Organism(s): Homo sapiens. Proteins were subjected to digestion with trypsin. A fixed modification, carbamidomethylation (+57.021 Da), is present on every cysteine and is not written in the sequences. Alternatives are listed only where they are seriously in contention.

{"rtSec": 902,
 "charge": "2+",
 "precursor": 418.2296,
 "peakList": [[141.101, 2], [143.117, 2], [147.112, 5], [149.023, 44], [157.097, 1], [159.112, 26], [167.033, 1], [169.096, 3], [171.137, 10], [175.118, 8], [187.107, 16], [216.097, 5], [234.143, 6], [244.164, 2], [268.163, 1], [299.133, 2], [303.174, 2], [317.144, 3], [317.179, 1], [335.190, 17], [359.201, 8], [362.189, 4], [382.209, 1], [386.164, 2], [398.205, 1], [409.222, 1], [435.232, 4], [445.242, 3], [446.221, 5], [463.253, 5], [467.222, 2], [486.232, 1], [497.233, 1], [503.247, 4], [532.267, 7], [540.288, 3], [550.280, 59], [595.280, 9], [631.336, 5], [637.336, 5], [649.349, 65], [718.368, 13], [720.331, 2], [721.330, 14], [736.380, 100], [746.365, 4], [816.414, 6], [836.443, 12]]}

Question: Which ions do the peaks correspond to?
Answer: y1 at 147.112; a2 at 159.112; b2-H2O at 169.096; b2 at 187.107; internal SQ at 216.097; y2 at 234.143; b3-H2O at 268.163; internal SQT-H2O at 299.133; internal SQT at 317.144; y3-H2O at 317.179; y3 at 335.190; prec-H2O++ at 409.222; y4-H2O at 445.242; y4-NH3 at 446.221; y4 at 463.253; y5-H2O at 532.267; y5 at 550.280; y6-H2O at 631.336; y6 at 649.349; y7-H2O at 718.368; y7 at 736.380

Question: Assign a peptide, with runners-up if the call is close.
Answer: VSVSQTSK, 99%